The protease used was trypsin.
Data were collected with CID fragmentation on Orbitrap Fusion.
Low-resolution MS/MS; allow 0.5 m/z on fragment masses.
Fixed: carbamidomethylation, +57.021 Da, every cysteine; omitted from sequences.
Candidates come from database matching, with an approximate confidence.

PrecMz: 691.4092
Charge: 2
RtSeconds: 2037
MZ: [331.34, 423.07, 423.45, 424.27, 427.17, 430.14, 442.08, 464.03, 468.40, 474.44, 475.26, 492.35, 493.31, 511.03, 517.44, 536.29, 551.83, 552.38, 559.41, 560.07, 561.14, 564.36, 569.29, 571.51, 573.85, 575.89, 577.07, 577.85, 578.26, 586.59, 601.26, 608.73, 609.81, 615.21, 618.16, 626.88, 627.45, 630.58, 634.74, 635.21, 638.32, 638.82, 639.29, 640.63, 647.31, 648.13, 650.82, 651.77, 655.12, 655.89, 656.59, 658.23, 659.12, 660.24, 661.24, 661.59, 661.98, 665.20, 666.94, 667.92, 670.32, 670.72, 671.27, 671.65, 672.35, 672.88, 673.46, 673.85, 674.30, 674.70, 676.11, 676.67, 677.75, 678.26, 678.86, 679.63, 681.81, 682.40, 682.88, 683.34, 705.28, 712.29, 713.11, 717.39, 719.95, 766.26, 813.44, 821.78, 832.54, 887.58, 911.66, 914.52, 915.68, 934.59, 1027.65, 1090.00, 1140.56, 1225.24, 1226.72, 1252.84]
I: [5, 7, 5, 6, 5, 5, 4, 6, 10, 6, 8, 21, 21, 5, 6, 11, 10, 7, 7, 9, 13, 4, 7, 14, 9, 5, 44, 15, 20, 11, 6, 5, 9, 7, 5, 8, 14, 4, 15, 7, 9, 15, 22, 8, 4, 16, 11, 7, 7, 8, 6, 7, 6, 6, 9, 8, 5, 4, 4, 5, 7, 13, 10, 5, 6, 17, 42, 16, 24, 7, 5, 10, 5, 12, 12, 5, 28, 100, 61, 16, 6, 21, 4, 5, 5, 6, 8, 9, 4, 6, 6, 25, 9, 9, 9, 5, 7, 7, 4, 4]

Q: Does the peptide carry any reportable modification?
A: Modifications to report: none.

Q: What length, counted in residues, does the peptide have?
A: Peptide length = 12 residues.

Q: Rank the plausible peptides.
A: KLLLTHDIATEK
ID confidence: almost certain, 99%

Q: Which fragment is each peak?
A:
561.14: y5+
813.44: y7+
914.52: y8+
1027.65: y9+
1140.56: y10+
627.45: y11++
468.40: b4+
569.29: b5+
934.59: b8+
430.14: y4-H2O+
552.38: b5-NH3+
682.40: prec-H2O++
915.68: y8+ isotope

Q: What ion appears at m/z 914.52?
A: The signal at m/z 914.52 is annotated y8+: the last 8 residues (THDIATEK), charge 1+.